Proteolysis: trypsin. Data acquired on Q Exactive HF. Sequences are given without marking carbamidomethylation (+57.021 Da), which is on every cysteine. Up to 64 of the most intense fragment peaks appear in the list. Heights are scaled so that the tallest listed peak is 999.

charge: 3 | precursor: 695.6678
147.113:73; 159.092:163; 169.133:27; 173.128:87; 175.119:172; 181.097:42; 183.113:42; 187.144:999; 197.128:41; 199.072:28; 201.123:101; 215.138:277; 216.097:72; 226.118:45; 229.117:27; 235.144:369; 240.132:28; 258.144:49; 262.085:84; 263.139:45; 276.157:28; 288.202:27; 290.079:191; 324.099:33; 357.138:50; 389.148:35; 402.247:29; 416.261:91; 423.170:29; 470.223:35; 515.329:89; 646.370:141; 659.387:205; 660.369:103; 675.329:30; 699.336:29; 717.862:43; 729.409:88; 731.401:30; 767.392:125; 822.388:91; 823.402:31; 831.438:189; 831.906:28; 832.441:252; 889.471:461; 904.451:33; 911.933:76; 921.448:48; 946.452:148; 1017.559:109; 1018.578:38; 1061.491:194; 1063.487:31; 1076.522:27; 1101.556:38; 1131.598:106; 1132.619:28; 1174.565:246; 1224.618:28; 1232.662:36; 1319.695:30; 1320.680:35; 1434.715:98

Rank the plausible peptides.
VYCEVDSTNKGWMVIQR
ID confidence: 99%

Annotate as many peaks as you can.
{"y1": 175.119, "y3": 416.261, "y4": 515.329, "y5": 646.370, "y6": 832.441, "y7": 889.471, "y8": 1017.559, "y9": 1131.598, "y10": 1232.662, "y11": 1319.695, "y12": 1434.715, "y12²⁺": 717.862, "y13²⁺": 767.392, "y14²⁺": 831.906, "y15²⁺": 911.933, "b2": 263.139, "b3": 423.170, "y14-NH3²⁺": 823.402, "a2": 235.144, "CEV internal": 389.148, "imm W": 159.092}